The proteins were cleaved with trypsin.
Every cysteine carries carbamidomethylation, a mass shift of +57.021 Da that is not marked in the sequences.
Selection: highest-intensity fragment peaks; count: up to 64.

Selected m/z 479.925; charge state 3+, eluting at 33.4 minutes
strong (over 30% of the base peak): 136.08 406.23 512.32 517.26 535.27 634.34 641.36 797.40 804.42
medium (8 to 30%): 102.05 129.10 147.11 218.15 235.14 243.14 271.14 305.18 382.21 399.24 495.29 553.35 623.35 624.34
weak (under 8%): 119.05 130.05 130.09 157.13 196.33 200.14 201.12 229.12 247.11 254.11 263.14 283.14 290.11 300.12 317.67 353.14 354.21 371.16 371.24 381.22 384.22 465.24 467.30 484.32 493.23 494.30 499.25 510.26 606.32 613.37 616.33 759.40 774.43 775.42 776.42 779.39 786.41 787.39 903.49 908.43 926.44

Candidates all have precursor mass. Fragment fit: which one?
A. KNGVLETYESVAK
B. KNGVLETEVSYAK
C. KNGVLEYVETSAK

C

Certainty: 0.99
Fragment ions: 129.10 [y1-H2O+], 130.09 [y1-NH3+], 136.08 [imm Y], 147.11 [y1+], 200.14 [y2-H2O+], 201.12 [y2-NH3+], 218.15 [y2+], 229.12 [int VE], 235.14 [int YV-CO], 243.14 [b2+], 263.14 [int YV], 271.14 [int NGV], 283.14 [b3-NH3+], 305.18 [y3+], 317.67 [y6++], 371.24 [a4+], 381.22 [b4-H2O+], 382.21 [b4-NH3+], 384.22 [int NGVL], 399.24 [b4+], 406.23 [y4+], 484.32 [a5+], 494.30 [b5-H2O+], 495.29 [b5-NH3+], 512.32 [b5+], 517.26 [y5-H2O+], 535.27 [y5+], 613.37 [a6+], 616.33 [y6-H2O+], 623.35 [b6-H2O+], 624.34 [b6-NH3+], 634.34 [y6+], 641.36 [b6+], 779.39 [y7-H2O+], 786.41 [b7-H2O+], 787.39 [b7-NH3+], 797.40 [y7+], 804.42 [b7+], 903.49 [b8+], 908.43 [y8-H2O+], 926.44 [y8+]